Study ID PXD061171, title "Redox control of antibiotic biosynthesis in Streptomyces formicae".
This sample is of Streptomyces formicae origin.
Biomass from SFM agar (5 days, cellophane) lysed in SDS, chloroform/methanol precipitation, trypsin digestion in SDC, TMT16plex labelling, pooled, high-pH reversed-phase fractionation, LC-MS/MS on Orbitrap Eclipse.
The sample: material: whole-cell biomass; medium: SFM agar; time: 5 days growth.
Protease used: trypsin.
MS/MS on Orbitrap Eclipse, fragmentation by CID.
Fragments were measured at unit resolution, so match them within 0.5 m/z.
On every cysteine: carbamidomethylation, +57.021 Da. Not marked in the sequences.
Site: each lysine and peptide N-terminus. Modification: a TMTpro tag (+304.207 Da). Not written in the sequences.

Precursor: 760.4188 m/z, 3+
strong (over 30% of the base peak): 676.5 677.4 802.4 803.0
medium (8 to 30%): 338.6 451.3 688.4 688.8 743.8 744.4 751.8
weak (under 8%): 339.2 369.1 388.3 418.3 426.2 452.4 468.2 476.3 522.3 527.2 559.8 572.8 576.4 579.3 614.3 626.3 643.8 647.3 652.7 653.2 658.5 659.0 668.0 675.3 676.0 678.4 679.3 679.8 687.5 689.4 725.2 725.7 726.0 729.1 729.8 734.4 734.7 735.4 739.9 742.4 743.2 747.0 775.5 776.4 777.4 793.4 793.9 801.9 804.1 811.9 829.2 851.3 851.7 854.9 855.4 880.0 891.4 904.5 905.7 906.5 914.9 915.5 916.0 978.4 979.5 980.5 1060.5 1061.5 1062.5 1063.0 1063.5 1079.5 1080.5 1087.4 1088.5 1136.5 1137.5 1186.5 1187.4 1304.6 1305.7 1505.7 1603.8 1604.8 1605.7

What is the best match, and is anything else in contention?
IGTAEDSTGPAAEVPGAK
Estimated probability: 0.99

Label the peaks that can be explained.
y1 at 451.3, y3 at 579.3, y4 at 676.5, y4^2 at 338.6, y5 at 775.5, y5^2 at 388.3, y6 at 904.5, b1 at 418.3, b5 at 776.4, b6 at 891.4, b7 at 978.4, b8 at 1079.5, b9 at 1136.5, b11 at 1304.6, b11^2 at 652.7, b12^2 at 688.4, b14 at 1603.8, b14^2 at 802.4, b8-H2O at 1061.5, b14-H2O^2 at 793.4, y1 M+1 at 452.4, y4 M+1 at 677.4, b5 M+1 at 777.4, b7 M+1 at 979.5, b8-H2O M+1 at 1062.5, b9 M+1 at 1137.5

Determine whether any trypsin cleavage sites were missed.
None present.

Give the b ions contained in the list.
b1, b5, b6, b7, b8, b9, b11, b12 and b14.

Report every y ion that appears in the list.
y1, y3, y4, y5 and y6.